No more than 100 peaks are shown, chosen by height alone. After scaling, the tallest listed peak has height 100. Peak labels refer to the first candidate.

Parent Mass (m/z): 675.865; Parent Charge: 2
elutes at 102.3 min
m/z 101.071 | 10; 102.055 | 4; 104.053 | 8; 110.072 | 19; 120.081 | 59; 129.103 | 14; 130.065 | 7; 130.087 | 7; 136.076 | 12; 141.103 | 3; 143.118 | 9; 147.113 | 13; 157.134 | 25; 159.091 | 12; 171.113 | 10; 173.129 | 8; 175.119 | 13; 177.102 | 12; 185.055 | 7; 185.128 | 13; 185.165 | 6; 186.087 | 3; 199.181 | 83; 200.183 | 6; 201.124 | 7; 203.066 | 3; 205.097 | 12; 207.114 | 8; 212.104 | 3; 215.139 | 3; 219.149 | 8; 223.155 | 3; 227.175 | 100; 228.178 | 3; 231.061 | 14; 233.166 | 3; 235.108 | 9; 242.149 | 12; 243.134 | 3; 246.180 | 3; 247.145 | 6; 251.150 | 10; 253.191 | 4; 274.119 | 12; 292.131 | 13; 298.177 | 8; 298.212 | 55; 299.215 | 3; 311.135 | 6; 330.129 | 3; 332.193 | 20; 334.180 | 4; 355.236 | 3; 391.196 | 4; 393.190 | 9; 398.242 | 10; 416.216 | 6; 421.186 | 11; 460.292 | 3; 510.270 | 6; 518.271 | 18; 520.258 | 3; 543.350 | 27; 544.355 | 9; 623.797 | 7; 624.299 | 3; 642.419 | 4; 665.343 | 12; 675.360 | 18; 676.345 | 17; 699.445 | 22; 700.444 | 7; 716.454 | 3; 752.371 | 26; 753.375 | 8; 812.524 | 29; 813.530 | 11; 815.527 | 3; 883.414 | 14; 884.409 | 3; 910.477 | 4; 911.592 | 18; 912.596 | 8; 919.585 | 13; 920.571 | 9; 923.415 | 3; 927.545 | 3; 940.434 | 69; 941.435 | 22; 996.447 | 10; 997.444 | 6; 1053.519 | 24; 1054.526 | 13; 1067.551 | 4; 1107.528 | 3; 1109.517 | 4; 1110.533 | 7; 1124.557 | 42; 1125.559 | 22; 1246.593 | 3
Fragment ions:
ion	m/z
y1 +K	147.113
y3 +NA	332.193
y4 +W	518.271
y5 +F	665.343
y6 +S	752.371
y7 +M	883.414
y8 +G	940.434
y9 +L	1053.519
y10 +A	1124.557
b2 +LL	227.175
b3 +A	298.212
y1-H2O	129.103
y1-NH3	130.087
y2-NH3	201.124
y8-NH3	923.415
y10-NH3	1107.528
a2	199.181
int LG-CO	143.118
int LA-CO	157.134
int LG	171.113
int LA	185.128
int NA	186.087
int SF-CO	207.114
int SF	235.108
int ALG	242.149
int LALG	355.236
int SFW	421.186
Imm-M	104.053
Imm-F	120.081
Imm-W	159.091
a2+i	200.183
b2+i	228.178
b3+i	299.215
y6+i	753.375
y8+i	941.435
y9+i	1054.526
y10+i	1125.559
Leading candidate: LLALGMSFWNAK
Probability: 0.99
Modifications: none
Elemental formula: C64H99N15O15S
Theoretical neutral mass: 1349.7166 Da
Explained intensity: 60%
Bonds covered: 9 of 11

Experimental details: Organism(s): Methylocystis hydrogenophila. The sample: strain: SC2; material: cells. The proteins had been digested by trypsin. Acquired on Q Exactive.